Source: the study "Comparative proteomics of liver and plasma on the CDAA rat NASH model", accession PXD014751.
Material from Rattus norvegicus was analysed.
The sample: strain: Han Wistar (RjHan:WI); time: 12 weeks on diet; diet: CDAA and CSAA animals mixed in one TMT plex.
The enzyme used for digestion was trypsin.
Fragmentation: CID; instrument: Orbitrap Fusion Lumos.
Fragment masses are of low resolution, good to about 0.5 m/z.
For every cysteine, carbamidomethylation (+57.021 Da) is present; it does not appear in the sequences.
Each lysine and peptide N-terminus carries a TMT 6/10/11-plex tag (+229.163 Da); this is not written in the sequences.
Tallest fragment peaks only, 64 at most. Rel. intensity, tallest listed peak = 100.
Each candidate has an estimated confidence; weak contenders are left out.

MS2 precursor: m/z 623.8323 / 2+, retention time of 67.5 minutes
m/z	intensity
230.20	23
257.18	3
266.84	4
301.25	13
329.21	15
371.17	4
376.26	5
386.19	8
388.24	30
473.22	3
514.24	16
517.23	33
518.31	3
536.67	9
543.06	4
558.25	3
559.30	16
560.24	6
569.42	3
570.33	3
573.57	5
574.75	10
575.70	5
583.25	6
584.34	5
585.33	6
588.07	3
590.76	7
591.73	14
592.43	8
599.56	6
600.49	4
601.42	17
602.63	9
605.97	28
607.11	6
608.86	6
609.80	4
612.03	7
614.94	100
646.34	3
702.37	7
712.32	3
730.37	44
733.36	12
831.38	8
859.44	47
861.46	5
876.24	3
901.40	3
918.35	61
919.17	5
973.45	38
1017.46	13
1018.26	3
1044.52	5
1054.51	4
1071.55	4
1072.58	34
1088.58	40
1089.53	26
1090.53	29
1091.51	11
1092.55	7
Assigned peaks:
- p-H2O++, 614.94
- y8, 918.35
- b6, 859.44
- b5, 730.37
- b7, 973.45
- b8, 1072.58
- y4, 517.23
- y3, 388.24
- b4, 601.42
- b3, 514.24
- b1, 329.21
- a1, 301.25
- y6, 733.36
- b2, 386.19
- a6, 831.38
- a5, 702.37
- b4-H2O, 583.25
- y7, 861.46
- a8, 1044.52
- y8 isotope, 919.17
- y3-NH3, 371.17
- b8-H2O, 1054.51
- b5-H2O, 712.32
- y2-NH3, 257.18
- y4 isotope, 518.31
- y5, 646.34
- y8-NH3, 901.40
Candidate peptides: {"VGQSEENVR": 0.99}
Modifications: only the fixed ones
Formula: C48[13C]4H88N15[15N]O19
Calculated mass: 1245.6516 Da
Error: -1.3 ppm
Matched intensity: 61%
Bonds covered: 8 of 8
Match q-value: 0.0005
Protein match: Peroxisomal ATPase PEX6 (Pex6, P54777)
Residues: 776-784
Organism: Rattus norvegicus
Peptide ends: one end was not made by the enzyme
Stretches of unproven order: none